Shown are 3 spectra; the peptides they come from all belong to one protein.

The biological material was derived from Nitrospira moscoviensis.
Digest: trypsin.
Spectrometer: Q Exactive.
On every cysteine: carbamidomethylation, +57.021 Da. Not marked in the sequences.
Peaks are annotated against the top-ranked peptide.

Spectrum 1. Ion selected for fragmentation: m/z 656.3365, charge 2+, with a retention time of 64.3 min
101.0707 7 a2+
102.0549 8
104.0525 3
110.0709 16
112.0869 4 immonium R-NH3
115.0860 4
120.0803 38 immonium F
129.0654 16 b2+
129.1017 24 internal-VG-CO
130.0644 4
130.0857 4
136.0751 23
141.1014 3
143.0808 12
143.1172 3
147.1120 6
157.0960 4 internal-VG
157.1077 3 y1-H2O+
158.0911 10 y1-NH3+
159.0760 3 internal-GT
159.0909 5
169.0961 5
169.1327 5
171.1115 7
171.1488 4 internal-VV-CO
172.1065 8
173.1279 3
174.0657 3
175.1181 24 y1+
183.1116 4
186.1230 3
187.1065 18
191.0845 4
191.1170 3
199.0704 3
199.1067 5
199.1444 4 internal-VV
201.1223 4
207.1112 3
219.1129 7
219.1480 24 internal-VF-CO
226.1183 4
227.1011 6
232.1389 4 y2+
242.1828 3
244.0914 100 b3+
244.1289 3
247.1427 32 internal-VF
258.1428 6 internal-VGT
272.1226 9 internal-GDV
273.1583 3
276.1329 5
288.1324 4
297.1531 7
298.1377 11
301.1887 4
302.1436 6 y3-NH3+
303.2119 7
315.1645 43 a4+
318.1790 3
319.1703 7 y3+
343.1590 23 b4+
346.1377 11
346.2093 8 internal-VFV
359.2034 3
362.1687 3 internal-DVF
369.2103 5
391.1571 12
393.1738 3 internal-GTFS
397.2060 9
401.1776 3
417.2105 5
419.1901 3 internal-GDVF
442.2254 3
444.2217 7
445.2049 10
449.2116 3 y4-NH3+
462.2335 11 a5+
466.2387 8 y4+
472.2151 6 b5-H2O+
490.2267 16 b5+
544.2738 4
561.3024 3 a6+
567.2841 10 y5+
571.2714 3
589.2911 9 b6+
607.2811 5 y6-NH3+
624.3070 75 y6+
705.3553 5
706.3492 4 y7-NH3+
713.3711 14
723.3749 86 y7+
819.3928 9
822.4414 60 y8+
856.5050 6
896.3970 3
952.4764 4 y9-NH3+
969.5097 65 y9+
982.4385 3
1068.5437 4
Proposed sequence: AGDVFVVGTFSGR (prob. 99%)

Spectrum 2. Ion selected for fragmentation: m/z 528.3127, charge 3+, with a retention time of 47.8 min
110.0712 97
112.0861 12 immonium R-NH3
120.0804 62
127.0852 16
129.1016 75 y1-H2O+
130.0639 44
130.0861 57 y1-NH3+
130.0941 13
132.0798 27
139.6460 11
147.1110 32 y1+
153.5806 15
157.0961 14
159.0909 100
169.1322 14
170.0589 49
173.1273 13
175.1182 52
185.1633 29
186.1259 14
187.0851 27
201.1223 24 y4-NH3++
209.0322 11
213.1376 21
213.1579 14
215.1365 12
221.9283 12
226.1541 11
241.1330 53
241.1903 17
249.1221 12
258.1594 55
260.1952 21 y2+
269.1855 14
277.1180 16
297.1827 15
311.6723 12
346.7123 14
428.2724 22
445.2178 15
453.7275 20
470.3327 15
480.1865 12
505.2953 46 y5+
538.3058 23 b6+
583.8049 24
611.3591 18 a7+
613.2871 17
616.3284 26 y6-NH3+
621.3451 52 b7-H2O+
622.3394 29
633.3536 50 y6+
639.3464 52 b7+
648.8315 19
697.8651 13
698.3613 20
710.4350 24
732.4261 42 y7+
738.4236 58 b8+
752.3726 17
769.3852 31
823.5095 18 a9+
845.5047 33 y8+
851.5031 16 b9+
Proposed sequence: GRGPVATVLVQSGTLK (prob. 99%)

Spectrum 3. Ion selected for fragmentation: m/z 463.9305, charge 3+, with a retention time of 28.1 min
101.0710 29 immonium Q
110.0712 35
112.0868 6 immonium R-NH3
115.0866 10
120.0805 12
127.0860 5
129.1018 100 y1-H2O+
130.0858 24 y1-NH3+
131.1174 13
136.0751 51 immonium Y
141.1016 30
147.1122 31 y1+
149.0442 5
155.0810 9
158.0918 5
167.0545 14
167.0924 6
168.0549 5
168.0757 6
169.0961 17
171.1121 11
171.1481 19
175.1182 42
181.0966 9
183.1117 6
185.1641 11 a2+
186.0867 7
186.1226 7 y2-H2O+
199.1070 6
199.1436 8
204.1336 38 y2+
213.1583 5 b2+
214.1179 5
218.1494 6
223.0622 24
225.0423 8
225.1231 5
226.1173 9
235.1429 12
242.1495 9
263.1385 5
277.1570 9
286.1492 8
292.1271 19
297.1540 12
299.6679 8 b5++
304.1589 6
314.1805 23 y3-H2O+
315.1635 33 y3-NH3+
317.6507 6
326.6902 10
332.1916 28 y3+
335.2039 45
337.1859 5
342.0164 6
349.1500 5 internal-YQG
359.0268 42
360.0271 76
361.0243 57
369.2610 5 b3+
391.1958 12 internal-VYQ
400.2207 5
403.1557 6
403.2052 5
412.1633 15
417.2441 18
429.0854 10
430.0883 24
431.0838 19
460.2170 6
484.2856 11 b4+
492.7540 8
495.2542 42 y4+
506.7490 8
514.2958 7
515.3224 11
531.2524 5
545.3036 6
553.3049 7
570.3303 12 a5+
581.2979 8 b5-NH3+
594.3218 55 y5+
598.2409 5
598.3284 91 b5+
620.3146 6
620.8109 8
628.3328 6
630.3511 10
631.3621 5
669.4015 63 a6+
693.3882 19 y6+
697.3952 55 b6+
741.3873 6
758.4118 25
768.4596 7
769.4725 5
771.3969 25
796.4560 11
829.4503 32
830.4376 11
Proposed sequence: VIRDNVVVYQGK (prob. 99%)

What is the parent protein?
Translation initiation factor IF-2 (infB, A0A0K2GJQ7).

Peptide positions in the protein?
GRGPVATVLVQSGTLK (525-540), AGDVFVVGTFSGR (541-553), VIRDNVVVYQGK (779-790).

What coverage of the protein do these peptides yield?
Together they cover 41 out of 838 residues (5%).